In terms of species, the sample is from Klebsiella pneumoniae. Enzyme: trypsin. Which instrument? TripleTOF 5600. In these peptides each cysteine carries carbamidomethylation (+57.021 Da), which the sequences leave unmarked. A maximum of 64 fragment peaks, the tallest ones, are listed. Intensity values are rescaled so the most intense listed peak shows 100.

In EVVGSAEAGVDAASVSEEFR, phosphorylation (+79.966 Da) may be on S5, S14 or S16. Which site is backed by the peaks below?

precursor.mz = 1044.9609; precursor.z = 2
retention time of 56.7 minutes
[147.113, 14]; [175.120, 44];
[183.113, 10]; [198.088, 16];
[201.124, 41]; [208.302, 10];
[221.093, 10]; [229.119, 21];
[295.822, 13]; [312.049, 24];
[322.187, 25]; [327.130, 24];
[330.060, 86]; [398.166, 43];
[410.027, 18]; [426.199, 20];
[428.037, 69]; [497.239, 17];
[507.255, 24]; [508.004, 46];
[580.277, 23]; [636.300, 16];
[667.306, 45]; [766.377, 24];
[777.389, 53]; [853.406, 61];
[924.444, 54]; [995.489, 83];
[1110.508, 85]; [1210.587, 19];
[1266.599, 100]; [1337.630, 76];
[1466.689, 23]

Compatible with y9 at 995.489, y10 at 1110.508 and y12 at 1266.599: S5. Not compatible: S14. Take y9 at 995.489, y10 at 1110.508 and y12 at 1266.599: this evidence fits S5 and not S16. S5 is the site: EVVGS(ph)AEAGVDAASVSEEFR.

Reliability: 99%
Explained peaks:
175.120	y1
201.124	a2
229.119	b2
322.187	y2
580.277	y4
667.306	y5
766.377	y6
853.406	y7
924.444	y8
995.489	y9
1110.508	y10
1266.599	y12
1337.630	y13
1466.689	y14